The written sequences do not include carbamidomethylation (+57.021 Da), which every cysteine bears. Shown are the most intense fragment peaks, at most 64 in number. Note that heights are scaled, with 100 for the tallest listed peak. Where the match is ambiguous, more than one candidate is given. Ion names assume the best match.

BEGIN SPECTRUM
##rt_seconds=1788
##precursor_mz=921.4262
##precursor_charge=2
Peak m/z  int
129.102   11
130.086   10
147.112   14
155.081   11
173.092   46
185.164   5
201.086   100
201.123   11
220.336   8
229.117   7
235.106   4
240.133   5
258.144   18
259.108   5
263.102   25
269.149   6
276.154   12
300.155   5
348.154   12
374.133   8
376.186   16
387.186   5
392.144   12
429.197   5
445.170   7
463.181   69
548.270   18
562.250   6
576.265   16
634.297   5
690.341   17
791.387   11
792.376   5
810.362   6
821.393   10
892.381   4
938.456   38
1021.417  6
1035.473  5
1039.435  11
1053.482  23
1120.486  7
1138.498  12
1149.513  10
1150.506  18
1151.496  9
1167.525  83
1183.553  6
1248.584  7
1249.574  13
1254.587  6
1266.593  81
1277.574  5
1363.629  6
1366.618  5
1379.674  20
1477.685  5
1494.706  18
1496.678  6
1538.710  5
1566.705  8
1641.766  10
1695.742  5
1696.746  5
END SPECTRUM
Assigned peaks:
  201.086 b2
  1167.525 y9
  1266.593 y10
  463.181 b4
  173.092 a2
  938.456 y7
  263.102 internal FD
  1053.482 y8
  1379.674 y11
  1150.506 y9-NH3
  258.144 y2-H2O
  548.270 a5
  1494.706 y12
  690.341 y5
  576.265 b5
  376.186 internal FDI
  147.112 y1
  1249.574 y10-NH3
  276.154 y2
  392.144 internal EFD
  348.154 b3
  201.123 internal DI-CO
  791.387 y6
  129.102 y1-H2O
  821.393 y13²⁺
  1641.766 y13
  1149.513 y9-H2O
  130.086 y1-NH3
  1566.705 b13
  374.133 internal EFD-H2O
  1248.584 y10-H2O
  229.117 internal DI
  445.170 b4-H2O
  1538.710 a13
  1696.746 b14 iso1
  1477.685 y12-NH3
  387.186 y3-H2O
  1035.473 y8-H2O
  1695.742 b14
  235.106 internal FD-CO
Interpretation: AEFDIVNDFTREEEK (90%)
Mass error: -5.5 ppm
Bond coverage: 11 of 14
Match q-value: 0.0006
From protein: Suppressor of kinetochore protein 1, putative (PF3D7_1367000, Q8ID38)
Position in protein: 136-150
Taxon: Plasmodium falciparum
Measured neutral mass: 1840.838 Da
Residues the ladder does not order: A1-E2, R11-E13

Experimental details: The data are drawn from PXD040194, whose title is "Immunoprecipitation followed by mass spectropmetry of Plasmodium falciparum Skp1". Biological source: Plasmodium falciparum 3D7. Proteolytic enzyme: trypsin. These are HCD spectra acquired on Q Exactive HF.